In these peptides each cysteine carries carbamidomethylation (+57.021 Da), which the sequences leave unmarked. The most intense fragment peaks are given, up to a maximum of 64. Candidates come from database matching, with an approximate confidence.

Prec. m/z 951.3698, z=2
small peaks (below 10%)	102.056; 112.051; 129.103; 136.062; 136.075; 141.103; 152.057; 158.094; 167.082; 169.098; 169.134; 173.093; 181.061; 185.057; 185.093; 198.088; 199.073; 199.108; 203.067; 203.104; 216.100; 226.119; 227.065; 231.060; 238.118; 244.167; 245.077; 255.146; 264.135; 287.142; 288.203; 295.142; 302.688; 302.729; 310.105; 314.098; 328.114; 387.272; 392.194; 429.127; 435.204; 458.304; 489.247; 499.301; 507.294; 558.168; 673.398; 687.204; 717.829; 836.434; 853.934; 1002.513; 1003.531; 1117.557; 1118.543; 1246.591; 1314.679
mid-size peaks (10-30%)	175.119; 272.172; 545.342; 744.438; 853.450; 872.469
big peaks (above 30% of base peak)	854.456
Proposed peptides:
* DDES[Phospho]EEDEEAQSAVLR (very strong)
PTMs: phosphorylation on S4; Elemental formula: C71H113N20O39P; Mass error: +2.1 ppm; Matched intensity: 27%; Species: Neurospora crassa; Precursor neutral mass: 1900.725 Da
Fragment assignments: y1 (175.119) | y2 (288.203) | y3 (387.272) | y4 (458.304) | y5 (545.342) | y6 (673.398) | y7 (744.438) | y9 (1002.513) | y10 (1117.557) | y11 (1246.591) | b2 (231.060) | y1-NH3 (158.094) | b4-H3PO4 (429.127) | b5-H3PO4 (558.168) | b6-H3PO4 (687.204) | a2 (203.067) | E immonium (102.056)

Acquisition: The specimen is from Neurospora crassa. Proteolytic enzyme: trypsin. MS used: Q Exactive.